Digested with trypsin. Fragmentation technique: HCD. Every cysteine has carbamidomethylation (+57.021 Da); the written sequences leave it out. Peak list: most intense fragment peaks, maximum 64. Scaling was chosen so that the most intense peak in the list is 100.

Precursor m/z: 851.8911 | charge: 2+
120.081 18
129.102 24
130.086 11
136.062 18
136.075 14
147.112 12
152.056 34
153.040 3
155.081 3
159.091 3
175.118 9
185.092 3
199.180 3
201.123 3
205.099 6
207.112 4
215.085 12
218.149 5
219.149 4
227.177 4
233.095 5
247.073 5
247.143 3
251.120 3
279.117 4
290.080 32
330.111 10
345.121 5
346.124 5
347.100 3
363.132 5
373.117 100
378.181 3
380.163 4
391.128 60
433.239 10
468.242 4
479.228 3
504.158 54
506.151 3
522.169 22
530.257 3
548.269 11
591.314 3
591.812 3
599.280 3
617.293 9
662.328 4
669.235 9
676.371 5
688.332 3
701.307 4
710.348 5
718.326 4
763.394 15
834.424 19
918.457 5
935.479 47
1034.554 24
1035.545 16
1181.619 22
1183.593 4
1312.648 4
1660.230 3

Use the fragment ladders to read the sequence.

Charge 2+ and m/z 851.8911 put the neutral mass of the precursor at 1701.768 Da.

We read the y series from the C-terminus, starting from water plus a proton (19.018):
y1 147.112: +128.094 = K
y2 218.149: +71.037 = A
y4 433.239: +215.090 = tentatively N + T, or Q + S, order unknown
y5 548.269: +115.030 = D
y6 676.371: +128.102 = K
y7 763.394: +87.023 = S
y8 834.424: +71.030 = A
y9 935.479: +101.055 = T
y10 1034.554: +99.075 = V
y11 1181.619: +147.065 = F
y12 1312.648: +131.029 = M
From the end of the y ladder to the whole peptide (MH+): 390.13 = residues not identified by this step

b ions: N-terminus first, starting mass one proton (1.007):
b2 290.080: +289.073 = tentatively C(+57.02) + E, order unknown
b3 391.128: +101.048 = T
b4 522.169: +131.041 = M
b5 669.235: +147.066 = F

Sequence with mass gaps: (289.073 Da)TMFVTASKD(215.090 Da)AK.

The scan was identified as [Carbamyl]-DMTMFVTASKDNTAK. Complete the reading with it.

289.073 = [Carbamyl]-DM (calculated 289.073)
215.090 = NT (calculated 215.091)
Calculated mass 1701.770 Da; observed 1701.768 Da.

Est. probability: 99%
Peaks accounted for: b3-H2O 373.117 | b3 391.128 | b4-H2O 504.158 | y9 935.479 | b2 290.080 | y1-H2O 129.102 | y10 1034.554 | b4 522.169 | y11 1181.619 | y8 834.424 | Imm-F 120.081 | y7 763.394 | y1 147.112 | int. MT-H2O 215.085 | y1-NH3 130.086 | y5 548.269 | y4 433.239 | b5 669.235 | int. MT-CO 205.099 | y2 218.149 | a3 363.132 | int. MT 233.095 | y9-NH3 918.457 | y6 676.371 | int. TMF 380.163 | y12 1312.648 | int. FV-CO 219.149 | int. MF 279.117 | y9^2 468.242 | int. MF-CO 251.120 | int. FV 247.143 | y2-NH3 201.123 | y5-H2O 530.257 | y11^2 isotope 591.812 | y11^2 591.314